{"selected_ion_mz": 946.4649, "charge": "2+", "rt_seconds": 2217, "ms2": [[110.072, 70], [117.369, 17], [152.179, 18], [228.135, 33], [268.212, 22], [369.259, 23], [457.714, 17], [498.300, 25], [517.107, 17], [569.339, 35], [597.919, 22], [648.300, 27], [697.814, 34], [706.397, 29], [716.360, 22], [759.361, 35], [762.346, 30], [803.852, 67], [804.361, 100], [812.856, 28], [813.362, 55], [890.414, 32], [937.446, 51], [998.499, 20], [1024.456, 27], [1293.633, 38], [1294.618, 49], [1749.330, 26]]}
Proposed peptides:
1) LNFSHGTHEYHAETIK(+8) (99%)
Molecular formula: C78[13C]6H122N22[15N]2O26 | Backbone bonds with an ion: 9 of 15 | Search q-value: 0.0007 | From protein: Pyruvate kinase PKM (PKM, P14618) | Residues: 74-89 | Protein's organism: Homo sapiens | Order not fixed by the main ion series: L1-N2, S4-H5, G6-H8, E9-Y10, I15-K16
Peak identities: 110.072 [imm. H] | 228.135 [b2] | 268.212 [y2] | 369.259 [y3] | 498.300 [y4] | 569.339 [y5] | 697.814 [b12++] | 706.397 [y6] | 759.361 [y13++] | 762.346 [b13++] | 803.852 [b14-H2O++] | 804.361 [b14-NH3++] | 812.856 [b14++] | 813.362 [b14++ isotope] | 937.446 [precursor-H2O++] | 998.499 [y8] | 1293.633 [y11]

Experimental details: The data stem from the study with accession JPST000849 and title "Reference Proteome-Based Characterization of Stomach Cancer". This sample is of Homo sapiens origin. Gastric cancer cell lysates mixed with a heavy SILAC-labelled reference proteome, digested, peptides fractionated, and fractions analysed by LC-MS/MS on a Q Exactive. The sample: strain: SNU-16; material: cells; health: stomach cancer; fraction: fraction 6. Digestion of the proteins employed trypsin. Fragment spectra were generated by HCD and measured on Q Exactive.